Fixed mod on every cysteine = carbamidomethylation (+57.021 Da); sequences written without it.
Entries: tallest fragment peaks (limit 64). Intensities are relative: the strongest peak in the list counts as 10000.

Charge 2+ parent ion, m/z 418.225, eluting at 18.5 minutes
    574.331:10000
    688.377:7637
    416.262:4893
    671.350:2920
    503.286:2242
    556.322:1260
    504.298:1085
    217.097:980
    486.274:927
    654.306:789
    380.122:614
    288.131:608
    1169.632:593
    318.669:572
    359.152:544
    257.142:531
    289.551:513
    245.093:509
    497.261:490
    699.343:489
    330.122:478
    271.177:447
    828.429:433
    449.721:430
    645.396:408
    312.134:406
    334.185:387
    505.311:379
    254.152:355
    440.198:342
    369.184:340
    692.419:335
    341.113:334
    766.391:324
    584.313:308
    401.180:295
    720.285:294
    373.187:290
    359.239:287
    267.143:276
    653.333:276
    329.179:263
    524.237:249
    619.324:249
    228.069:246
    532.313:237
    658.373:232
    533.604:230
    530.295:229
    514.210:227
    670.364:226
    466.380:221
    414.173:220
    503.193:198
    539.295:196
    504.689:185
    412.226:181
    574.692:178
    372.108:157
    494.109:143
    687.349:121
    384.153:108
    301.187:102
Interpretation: FNASGAIR
Estimated confidence: near certain
Modifications: none
Monoisotopic mass: 834.4348 Da
Intensity explained: 63%
Protein match: Calcineurin-like phosphoesterase (SAMN05444388_102505, A0A1M5JGP1)
Position in protein: 1005-1012
Order not shown by the fragments: A6-R8
Assignments:
mz,ion
574.331,y6
688.377,y7
416.262,y4
671.350,y7-NH3
503.286,y5
556.322,y6-H2O
486.274,y5-NH3
245.093,b2-NH3
271.177,y2-NH3
359.239,y3
670.364,y7-H2O

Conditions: The material is from Flavobacterium johnsoniae. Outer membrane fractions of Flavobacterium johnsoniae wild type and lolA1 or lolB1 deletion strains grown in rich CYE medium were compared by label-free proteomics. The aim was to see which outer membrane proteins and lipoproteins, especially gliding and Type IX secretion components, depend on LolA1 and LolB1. Enzyme used for proteolysis: trypsin. The mass spectrometer used for acquisition was timsTOF Pro.